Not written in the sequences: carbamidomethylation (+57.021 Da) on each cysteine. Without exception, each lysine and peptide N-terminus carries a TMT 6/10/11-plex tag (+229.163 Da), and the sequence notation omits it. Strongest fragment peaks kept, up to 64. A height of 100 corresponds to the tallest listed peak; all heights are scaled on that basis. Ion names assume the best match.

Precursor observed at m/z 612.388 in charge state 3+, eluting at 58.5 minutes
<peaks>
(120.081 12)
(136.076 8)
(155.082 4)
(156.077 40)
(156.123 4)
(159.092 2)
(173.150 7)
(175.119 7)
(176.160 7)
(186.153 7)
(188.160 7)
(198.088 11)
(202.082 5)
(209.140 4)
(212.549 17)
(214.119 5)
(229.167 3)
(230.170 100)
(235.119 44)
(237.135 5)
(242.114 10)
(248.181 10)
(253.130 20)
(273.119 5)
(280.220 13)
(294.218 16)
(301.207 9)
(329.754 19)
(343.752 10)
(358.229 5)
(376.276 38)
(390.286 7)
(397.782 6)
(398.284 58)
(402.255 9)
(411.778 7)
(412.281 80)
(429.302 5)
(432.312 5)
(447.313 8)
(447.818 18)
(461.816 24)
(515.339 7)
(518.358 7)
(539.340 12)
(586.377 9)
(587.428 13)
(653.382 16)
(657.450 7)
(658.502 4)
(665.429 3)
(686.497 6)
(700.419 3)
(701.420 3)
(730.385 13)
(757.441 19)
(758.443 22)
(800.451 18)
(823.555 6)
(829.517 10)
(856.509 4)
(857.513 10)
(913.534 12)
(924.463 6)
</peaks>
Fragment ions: y1 (376.276) | y2 (539.340) | y3 (653.382) | y4 (800.451) | y5 (913.534) | b1 (587.428) | b1^2+ (294.218) | b2 (686.497) | b2^2+ (343.752) | b3 (823.555) | b3^2+ (412.281) | b4^2+ (461.816) | b5^2+ (518.358) | a2 (658.502) | F immonium (120.081) | Y immonium (136.076) | cleaved tag (230.170)
Top candidate: KVHVIFNYK
Probability correct: 99%
Modified residues: only the fixed ones | Monoisotopic mass: 1834.1438 Da | Bonds covered: 8 of 8 | Source protein: Calreticulin (Calr, P14211) | Precursor neutral mass: 1834.142 Da | Residues whose order the peaks leave open: none

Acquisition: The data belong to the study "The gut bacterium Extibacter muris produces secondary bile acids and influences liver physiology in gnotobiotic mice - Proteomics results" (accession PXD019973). In terms of species, the sample is from Mus musculus. Sample details: material: liver. The protease used was trypsin. These spectra were measured on Q Exactive HF.